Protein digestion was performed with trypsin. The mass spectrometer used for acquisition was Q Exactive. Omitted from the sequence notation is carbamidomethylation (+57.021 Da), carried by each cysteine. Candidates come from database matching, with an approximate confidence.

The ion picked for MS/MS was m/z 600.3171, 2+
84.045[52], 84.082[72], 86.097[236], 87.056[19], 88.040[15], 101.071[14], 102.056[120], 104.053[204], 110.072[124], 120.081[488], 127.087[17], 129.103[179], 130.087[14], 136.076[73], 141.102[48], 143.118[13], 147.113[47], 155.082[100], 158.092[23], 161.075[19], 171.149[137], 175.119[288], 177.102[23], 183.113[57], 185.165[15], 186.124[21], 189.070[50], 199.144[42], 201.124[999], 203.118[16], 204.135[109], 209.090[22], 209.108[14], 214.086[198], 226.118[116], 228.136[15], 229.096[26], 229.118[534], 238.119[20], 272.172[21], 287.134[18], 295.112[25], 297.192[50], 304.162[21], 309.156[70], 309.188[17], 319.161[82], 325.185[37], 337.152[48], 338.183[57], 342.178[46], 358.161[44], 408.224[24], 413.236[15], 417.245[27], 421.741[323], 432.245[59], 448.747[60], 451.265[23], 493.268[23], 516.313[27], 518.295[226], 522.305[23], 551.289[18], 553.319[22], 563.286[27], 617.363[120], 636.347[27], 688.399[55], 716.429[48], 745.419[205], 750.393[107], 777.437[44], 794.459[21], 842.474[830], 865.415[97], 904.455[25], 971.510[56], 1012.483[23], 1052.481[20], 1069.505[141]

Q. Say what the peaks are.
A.
ion	m/z
Imm-E-H2O	84.045
Imm-L/I	86.097
a1+	88.040
Imm-E	102.056
PG-CO internal	127.087
PG internal	155.082
y1-NH3+	158.092
y1+	175.119
a2+	201.124
PGA internal	226.118
GAV internal	228.136
b2+	229.118
y2-NH3+	287.134
y2+	304.162
y5++	309.188
PGAV internal	325.185
b3+	358.161
y3+	417.245
y8++	421.741
y4+	518.295
y5+	617.363
y6+	688.399
y7+	745.419
y8+	842.474
y9+	971.510

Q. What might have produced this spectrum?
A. DLEPGAVTLER, 99%
Probably co-isolated: MGFDNNALYR/2 at m/z 600.78, with b2+ 189.070, y2+ 338.183, y3+ 451.265, y4+ 522.305, y5+ 636.347, y6+ 750.393, y7+ 865.415, y8+ 1012.483, y9+ 1069.505